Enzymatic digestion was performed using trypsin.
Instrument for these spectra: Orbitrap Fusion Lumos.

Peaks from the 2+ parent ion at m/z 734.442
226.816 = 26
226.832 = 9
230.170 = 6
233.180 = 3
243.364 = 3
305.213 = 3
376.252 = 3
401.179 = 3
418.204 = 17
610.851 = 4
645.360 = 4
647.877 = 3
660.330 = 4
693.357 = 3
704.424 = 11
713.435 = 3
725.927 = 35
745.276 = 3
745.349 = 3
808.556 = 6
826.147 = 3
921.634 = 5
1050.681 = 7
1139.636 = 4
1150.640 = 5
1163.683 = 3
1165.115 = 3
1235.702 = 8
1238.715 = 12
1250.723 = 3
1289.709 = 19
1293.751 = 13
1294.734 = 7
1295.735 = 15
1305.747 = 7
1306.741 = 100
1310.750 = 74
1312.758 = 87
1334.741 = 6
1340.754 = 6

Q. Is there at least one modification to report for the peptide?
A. Yes. Reportable: a TMTpro tag on the N-terminus and a TMTpro tag on K2.

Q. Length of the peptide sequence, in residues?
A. Residues: 7.

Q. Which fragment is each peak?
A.
| m/z | ion |
|---|---|
| 305.21 | cleaved tag |
| 376.25 | b1 |
| 401.18 | y3-NH3 |
| 418.20 | y3 |
| 660.33 | y5 |
| 725.93 | parent-NH3++ |
| 808.56 | b2 |
| 921.63 | b3 |
| 1050.68 | b4 |
| 1293.75 | b6 |

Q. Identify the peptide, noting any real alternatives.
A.
- (+304.21)-AK(+304.21)LENER: strong, 95%

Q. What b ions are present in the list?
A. b1, b2, b3, b4 and b6.